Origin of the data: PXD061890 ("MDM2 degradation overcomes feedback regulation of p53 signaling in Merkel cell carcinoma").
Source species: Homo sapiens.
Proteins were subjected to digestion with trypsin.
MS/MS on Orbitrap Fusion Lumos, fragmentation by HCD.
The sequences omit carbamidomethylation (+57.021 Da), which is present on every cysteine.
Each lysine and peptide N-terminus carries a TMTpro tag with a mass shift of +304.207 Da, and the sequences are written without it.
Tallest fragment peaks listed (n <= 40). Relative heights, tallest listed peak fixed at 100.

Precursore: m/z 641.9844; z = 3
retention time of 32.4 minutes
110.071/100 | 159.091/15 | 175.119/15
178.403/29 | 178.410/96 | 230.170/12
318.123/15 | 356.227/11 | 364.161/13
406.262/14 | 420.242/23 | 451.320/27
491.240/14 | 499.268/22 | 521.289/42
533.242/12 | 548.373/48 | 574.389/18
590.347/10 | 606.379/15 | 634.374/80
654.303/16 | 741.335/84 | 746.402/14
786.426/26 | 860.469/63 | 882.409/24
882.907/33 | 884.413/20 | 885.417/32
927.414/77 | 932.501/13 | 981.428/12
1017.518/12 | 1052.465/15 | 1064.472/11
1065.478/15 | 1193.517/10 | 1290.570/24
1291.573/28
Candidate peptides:
  DTLPEHWSYGVCR [99%]
Modifications: only the fixed ones; Calculated monoisotopic mass: 1922.9270 Da; Mass error: +2.3 ppm; Intensity explained: 59%; Backbone bonds with an ion: 10 of 12; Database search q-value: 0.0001; Species: Homo sapiens; Measured neutral mass: 1922.931 Da; Order not fixed by the main ion series: G10-C12
Peak labels: 110.071 is H immonium | 159.091 is W immonium | 175.119 is y1 | 318.123 is y2-NH3 | 364.161 is int(PEH) | 420.242 is b1 | 491.240 is y4 | 499.268 is b6++ | 521.289 is b2 | 606.379 is a3 | 634.374 is b3 | 654.303 is y5 | 741.335 is y6 | 860.469 is b5 | 927.414 is y7 | 1064.472 is y8 | 1065.478 is y8 13C | 1193.517 is y9 | 1290.570 is y10 | 1291.573 is y10 13C